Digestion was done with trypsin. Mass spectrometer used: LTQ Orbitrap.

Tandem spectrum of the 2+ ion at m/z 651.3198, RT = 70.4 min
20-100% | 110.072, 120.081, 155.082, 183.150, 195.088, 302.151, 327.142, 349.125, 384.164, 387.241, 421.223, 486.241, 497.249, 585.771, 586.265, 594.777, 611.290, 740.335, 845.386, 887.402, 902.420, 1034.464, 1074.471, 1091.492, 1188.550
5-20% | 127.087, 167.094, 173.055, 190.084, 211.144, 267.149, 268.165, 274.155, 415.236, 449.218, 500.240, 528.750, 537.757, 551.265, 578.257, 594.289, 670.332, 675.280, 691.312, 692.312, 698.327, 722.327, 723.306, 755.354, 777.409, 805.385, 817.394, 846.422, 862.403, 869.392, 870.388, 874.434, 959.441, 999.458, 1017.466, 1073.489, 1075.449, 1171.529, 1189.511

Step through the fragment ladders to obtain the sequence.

The precursor appears at m/z 651.3198 with charge 2+; its neutral mass is 1300.625 Da.

y series (read from the C-terminus; start 19.018, water plus a proton):
y2 190.084: +171.066 = maybe G + N; order not shown
y3 327.142: +137.058 = H
y4 384.164: +57.022 = G
y5 497.249: +113.085 = L/I
y6 611.290: +114.041 = N
y7 740.335: +129.045 = E
y8 887.402: +147.067 = F
y9 1034.464: +147.062 = F
y10 1091.492: +57.028 = G
y11 1188.550: +97.058 = P
Last y ion to MH+: 113.08 = L/I

b ions, from the N-terminus, starting at a proton (1.007):
b2 211.144: +210.137 = maybe L/I + P; order not shown
b3 268.165: +57.021 = G
b4 415.236: +147.071 = F
b? 805.385: +390.149 = a gap, not read here

Reading, N- to C-terminus: LPGFFENLGH(171.066 Da) (unresolved stretches are given as masses). L stands for leucine or isoleucine, which have the same mass.

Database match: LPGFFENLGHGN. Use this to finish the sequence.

- GN: calculated 171.064, observed 171.066
Peptide mass: 1300.620 Da (calculated).

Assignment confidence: firm, 99%
Matched peaks: imm. H (110.072) | imm. F (120.081) | internal-PG-CO (127.087) | internal-PG (155.082) | internal-GH-CO (167.094) | y2-NH3 (173.055) | a2 (183.150) | y2 (190.084) | internal-GH (195.088) | b2 (211.144) | b3 (268.165) | internal-PGF (302.151) | y3 (327.142) | y4 (384.164) | a4 (387.241) | b4 (415.236) | internal-PGFF (449.218) | y5 (497.249) | y11-H2O++ (585.771) | y11-NH3++ (586.265) | y11++ (594.777) | y6 (611.290) | y7-H2O (722.327) | y7-NH3 (723.306) | y7 (740.335) | b7 (805.385) | y8-H2O (869.392) | y8 (887.402) | y9 (1034.464) | y10-H2O (1073.489) | y10-NH3 (1074.471) | y10 (1091.492) | y11-NH3 (1171.529) | y11 (1188.550)